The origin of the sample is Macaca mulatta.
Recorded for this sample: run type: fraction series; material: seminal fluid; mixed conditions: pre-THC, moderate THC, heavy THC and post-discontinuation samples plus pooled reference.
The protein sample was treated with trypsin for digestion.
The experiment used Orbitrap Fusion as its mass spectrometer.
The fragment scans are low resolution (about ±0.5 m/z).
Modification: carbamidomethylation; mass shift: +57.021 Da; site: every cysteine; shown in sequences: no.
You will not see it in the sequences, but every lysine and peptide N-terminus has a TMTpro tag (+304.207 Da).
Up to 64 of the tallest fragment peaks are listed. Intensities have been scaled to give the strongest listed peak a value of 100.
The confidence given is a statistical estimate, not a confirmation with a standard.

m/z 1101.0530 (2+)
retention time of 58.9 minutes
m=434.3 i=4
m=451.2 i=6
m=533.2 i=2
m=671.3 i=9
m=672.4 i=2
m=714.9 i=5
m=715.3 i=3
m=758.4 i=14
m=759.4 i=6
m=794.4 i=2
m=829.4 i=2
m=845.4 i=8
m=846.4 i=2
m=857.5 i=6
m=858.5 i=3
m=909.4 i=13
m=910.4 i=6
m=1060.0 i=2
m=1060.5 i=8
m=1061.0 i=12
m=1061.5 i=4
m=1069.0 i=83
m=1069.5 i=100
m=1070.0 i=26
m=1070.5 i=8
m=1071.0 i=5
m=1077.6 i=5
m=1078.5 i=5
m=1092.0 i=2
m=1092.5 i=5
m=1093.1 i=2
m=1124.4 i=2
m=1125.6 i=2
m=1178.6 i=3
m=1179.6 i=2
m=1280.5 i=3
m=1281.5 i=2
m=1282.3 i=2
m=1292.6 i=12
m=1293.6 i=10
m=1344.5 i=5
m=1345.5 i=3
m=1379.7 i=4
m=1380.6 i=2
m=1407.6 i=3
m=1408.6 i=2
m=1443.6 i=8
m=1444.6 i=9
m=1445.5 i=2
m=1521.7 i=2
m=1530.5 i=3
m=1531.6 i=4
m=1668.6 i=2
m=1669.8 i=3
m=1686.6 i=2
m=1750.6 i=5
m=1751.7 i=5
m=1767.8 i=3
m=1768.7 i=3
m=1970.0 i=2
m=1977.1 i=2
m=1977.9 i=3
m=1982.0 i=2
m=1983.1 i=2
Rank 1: EVM[Oxidation]NDNTGYVSGYK
Match confidence: 99%
Mods: oxidation on M3 | Chemical formula: C83[13C]14H151N19[15N]4O32S | Bond coverage: 11 of 13 | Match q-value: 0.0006 | Residues the ladder does not order: G8-Y9, G12-Y13
Peak identities:
ion	m/z
y1	451.2
b2	533.2
y3	671.3
y3 13C	672.4
y4	758.4
y4 13C	759.4
b4	794.4
y5	857.5
y5 13C	858.5
b5	909.4
b5 13C	910.4
y7-17	1060.5
y7	1077.6
precursor-18^2+	1092.0
b7	1124.4
y8	1178.6
y8 13C	1179.6
y9	1292.6
y9 13C	1293.6
b9	1344.5
b9 13C	1345.5
y10	1407.6
y10 13C	1408.6
b10	1443.6
b10 13C	1444.6
y11	1521.7
b11	1530.5
y12	1668.6
b13	1750.6
b13 13C	1751.7
y13	1767.8
y13 13C	1768.7